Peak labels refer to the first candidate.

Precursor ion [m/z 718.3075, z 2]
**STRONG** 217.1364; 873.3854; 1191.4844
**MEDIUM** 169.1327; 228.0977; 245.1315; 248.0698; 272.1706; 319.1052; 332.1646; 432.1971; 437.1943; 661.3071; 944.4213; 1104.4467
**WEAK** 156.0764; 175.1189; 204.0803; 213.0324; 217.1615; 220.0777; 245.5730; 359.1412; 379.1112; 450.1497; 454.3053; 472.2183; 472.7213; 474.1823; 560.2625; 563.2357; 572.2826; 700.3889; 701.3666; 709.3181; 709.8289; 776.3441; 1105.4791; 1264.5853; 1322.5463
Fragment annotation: 175.1189 (y1 +R); 272.1706 (y2 +P); 432.1971 (y3 +C[Carbamidomethyl]); 560.2625 (y4 +Q); 661.3071 (y5 +T); 776.3441 (y6 +D); 873.3854 (y7 +P); 437.1943 (y7(2+)); 944.4213 (y8 +A); 472.7213 (y8(2+)); 1104.4467 (y9 +C[Carbamidomethyl]); 1191.4844 (y10 +S); 1322.5463 (y11 +M); 245.1315 (b2 +IM); 332.1646 (b3 +S); 563.2357 (b5 +C[Carbamidomethyl]A); 474.1823 (b4-H2O); 217.1364 (a2); 709.3181 (p-H2O(2+)); 248.0698 (int. SC[Carbamidomethyl]); 319.1052 (int. SC[Carbamidomethyl]A); 379.1112 (int. MSC[Carbamidomethyl]); 450.1497 (int. MSC[Carbamidomethyl]A)
Peptide call: IMSC[Carbamidomethyl]APDTQC[Carbamidomethyl]PR [confident, 99%]
Modified residues: carbamidomethylation on C4 and carbamidomethylation on C10
Elemental formula: C56H94N18O20S3
Calculated mass: 1434.6054 Da
Precursor error: -3.4 ppm
Share of listed intensity explained: 83%
Precursor neutral mass: 1434.600 Da

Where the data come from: Sampled organism(s): Cricetulus griseus. Conditions of this sample: strain: CHO-K1 (monoclonal antibody producing); material: cells; medium: SFM-II; treatment: temperature shift to 31 °C. The digestion used trypsin. Spectra were acquired by HCD fragmentation; the instrument was Orbitrap Eclipse.